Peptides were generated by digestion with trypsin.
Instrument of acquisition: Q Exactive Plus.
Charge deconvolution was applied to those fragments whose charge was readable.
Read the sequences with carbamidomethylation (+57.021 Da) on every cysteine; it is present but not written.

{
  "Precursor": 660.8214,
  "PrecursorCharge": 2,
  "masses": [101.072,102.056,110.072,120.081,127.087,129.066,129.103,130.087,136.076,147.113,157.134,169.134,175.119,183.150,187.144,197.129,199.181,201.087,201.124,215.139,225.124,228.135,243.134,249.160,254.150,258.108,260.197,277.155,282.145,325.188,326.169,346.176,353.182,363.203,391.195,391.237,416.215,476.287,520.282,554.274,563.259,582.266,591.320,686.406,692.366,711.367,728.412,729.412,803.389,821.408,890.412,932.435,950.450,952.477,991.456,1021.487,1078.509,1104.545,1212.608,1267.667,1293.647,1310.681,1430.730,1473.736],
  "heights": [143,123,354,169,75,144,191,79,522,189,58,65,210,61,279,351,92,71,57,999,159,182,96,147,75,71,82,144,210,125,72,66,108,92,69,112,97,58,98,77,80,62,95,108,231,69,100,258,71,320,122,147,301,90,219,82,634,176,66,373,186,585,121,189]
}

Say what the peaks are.
215.139,a(2)
1078.509,y(10)
821.408,y(7)
950.450,y(8)
692.366,y(6)
282.145,b(3)-H2O
129.103,y(1)-H2O
147.113,y(1)
225.124,b(2)-H2O
932.435,y(8)-H2O
102.056,a(1)
391.237,y(3)
353.182,b(4)-H2O
520.282,y(4)
243.134,b(2)
591.320,y(5)
1021.487,y(9)
260.197,y(2)
130.087,y(1)-NH3
258.108,internal GAE

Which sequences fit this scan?
1. EIGAEETAEMLK: 0.99